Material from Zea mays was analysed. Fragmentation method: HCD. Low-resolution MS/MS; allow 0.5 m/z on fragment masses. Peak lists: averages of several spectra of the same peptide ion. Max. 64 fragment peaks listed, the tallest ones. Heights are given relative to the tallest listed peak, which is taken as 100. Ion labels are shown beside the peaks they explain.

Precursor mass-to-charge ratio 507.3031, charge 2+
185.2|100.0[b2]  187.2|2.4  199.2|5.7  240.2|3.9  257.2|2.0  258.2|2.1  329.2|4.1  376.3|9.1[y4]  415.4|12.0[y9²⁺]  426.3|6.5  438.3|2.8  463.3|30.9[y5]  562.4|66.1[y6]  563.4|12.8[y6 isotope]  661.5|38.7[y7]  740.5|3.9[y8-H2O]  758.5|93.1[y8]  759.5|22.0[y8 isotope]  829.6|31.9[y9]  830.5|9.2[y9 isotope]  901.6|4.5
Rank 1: LAAPVVSAASK
Probability correct: 99%
Modifications: none | Calculated monoisotopic mass: 1012.5917 Da | Bonds covered: 6 of 10 | Order not fixed by the main ion series: L1-A2, A8-K11